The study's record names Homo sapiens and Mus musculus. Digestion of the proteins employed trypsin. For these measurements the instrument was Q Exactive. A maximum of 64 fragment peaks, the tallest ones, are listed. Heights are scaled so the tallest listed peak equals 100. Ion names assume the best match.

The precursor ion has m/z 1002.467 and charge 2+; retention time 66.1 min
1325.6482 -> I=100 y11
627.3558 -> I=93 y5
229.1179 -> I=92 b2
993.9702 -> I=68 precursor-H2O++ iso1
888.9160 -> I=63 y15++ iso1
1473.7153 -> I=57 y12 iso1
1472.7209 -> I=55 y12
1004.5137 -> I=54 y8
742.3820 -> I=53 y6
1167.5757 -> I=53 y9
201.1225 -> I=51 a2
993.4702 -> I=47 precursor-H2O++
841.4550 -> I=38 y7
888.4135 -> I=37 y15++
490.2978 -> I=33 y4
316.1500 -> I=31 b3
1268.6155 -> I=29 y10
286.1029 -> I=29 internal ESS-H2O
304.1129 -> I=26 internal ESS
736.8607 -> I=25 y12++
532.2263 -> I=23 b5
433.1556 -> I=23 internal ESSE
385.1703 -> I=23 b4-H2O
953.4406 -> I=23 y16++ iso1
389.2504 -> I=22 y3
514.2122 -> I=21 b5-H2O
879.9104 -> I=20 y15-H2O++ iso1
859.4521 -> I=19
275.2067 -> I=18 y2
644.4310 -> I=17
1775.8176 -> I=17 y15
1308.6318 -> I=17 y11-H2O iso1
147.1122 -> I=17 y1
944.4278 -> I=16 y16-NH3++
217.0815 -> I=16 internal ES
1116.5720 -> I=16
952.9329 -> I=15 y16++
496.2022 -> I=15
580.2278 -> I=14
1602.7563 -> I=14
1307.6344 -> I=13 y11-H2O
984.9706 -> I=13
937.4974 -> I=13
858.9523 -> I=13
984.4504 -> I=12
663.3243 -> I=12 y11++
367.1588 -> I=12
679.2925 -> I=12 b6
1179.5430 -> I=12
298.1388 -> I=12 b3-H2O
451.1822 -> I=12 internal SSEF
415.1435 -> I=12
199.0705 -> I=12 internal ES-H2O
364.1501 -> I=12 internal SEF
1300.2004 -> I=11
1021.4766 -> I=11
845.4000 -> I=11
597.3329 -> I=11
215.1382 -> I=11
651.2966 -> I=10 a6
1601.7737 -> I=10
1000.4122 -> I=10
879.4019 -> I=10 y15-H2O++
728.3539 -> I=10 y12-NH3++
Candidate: VESSEFGTYYVDHTNKK
Confidence: near certain
Mods: none; Elemental formula: C89H130N22O31; Theoretical neutral mass: 2002.9272 Da; Protein match: Protein salvador homolog 1 (SAV1, Q9H4B6); Protein's organism: Homo sapiens; Observed mass: 2002.919 Da